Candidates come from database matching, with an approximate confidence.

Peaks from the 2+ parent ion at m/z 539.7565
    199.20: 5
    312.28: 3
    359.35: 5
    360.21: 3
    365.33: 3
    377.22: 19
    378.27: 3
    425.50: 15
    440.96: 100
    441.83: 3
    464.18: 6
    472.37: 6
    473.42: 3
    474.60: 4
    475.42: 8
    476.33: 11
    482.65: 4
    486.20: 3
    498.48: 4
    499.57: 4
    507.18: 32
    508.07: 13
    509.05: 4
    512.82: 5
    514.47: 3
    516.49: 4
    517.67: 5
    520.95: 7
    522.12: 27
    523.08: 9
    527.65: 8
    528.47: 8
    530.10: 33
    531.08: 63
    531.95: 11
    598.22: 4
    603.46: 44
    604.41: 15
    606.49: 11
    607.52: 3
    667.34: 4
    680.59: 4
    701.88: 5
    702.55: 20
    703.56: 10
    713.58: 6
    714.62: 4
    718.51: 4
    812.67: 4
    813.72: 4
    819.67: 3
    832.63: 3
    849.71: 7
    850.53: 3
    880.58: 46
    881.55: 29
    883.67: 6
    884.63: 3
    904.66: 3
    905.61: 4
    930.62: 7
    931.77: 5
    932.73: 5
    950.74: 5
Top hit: NDFVGAYHR
Chance of being right: 99%
Runners-up: n/a
Formula: C48H67N15O14 | Explained intensity: 31% | Bond coverage: 6 of 8 | Observed mass: 1077.498 Da
Annotation:
- 312.28: y2
- 475.42: y3
- 603.46: y5
- 702.55: y6
- 425.50: y7++
- 377.22: b3
- 476.33: b4
- 604.41: b6
- 904.66: b8
- 832.63: y7-NH3
- 359.35: b3-H2O
- 531.08: precursor-H2O++
- 378.27: b3 isotope
- 703.56: y6 isotope

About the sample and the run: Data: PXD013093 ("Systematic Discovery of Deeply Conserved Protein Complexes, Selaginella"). This one is from Selaginella moellendorffii. Conditions of this sample: run type: fraction series; material: green tissue; extract: native protein extract, size exclusion chromatography; fraction: SEC fraction 23. The digest was prepared with trypsin. Acquired on Orbitrap Fusion Lumos. Fragment tolerance: 0.5 m/z.